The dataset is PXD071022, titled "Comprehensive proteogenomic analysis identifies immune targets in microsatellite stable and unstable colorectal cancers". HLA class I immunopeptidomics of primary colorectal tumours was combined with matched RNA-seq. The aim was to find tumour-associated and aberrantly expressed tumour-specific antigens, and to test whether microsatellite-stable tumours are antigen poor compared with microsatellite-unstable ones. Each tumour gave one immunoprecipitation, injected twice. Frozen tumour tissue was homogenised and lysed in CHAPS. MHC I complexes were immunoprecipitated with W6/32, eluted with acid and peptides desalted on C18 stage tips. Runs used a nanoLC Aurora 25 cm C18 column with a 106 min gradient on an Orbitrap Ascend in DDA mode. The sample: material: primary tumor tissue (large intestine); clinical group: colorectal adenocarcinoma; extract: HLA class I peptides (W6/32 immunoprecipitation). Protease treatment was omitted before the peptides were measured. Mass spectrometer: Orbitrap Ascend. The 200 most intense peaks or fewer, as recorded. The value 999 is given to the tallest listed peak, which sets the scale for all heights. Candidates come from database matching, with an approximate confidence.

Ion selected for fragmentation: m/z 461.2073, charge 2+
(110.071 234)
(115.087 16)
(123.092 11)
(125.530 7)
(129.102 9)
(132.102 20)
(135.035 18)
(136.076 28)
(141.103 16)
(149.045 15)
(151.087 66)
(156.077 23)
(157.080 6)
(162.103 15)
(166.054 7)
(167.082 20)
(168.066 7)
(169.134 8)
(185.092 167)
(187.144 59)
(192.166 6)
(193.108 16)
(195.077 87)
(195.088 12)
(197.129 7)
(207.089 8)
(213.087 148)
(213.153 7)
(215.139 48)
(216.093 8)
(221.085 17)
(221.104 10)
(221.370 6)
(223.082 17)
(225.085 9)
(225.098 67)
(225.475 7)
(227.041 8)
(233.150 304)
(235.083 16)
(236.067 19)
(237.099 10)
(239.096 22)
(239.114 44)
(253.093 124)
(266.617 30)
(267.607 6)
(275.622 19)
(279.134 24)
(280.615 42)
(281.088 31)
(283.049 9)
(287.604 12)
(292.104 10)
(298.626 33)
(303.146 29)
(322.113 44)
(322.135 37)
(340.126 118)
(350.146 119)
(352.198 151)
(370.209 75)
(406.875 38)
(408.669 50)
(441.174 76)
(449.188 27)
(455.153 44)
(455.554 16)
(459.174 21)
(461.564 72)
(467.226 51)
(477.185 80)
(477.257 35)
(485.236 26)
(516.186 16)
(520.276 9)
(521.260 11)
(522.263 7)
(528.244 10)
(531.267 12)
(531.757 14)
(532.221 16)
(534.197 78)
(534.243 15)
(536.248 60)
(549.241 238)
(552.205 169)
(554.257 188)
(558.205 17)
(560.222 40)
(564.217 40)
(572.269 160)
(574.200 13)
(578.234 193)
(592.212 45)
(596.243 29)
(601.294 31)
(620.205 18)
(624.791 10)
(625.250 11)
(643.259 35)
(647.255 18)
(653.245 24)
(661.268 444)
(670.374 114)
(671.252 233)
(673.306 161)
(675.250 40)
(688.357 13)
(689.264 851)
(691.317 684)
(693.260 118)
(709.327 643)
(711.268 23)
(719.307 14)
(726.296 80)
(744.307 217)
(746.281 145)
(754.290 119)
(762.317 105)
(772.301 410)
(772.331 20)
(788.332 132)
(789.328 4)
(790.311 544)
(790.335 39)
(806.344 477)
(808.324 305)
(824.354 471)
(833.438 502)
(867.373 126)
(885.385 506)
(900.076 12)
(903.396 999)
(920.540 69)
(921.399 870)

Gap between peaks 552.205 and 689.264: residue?
The residue matching the gap of 137.059 is histidine (H), residue mass 137.059.

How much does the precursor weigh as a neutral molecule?
The calculation (m/z − 1.00728) × 2 returns 920.400 Da.

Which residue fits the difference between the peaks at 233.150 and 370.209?
A difference of 137.059 is observed; it matches histidine (H), residue mass 137.059.

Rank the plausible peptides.
#1 PDHSDHTL - near certain

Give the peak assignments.
132.10 -> y1, 233.15 -> y2, 370.21 -> y3, 485.24 -> y4, 572.27 -> y5, 709.33 -> y6, 824.35 -> y7, 213.09 -> b2, 350.15 -> b3, 552.21 -> b5, 689.26 -> b6, 790.31 -> b7, 215.14 -> y2-H2O, 352.20 -> y3-H2O, 467.23 -> y4-H2O, 554.26 -> y5-H2O, 691.32 -> y6-H2O, 806.34 -> y7-H2O, 195.08 -> b2-H2O, 534.20 -> b5-H2O, 671.25 -> b6-H2O, 772.30 -> b7-H2O, 185.09 -> a2, 661.27 -> a6, 762.32 -> a7, 207.09 -> int(HS-H2O), 221.10 -> int(HT-H2O), 225.10 -> int(HS), 239.11 -> int(HT), 253.09 -> int(DH), 322.11 -> int(DHS-H2O), 340.13 -> int(DHS), 441.17 -> int(SDHT), 455.15 -> int(DHSD), 477.19 -> int(HSDH), 110.07 -> imm. H

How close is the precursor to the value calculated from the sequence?
Theoretical m/z = 461.2067, thus error = +1.3 ppm.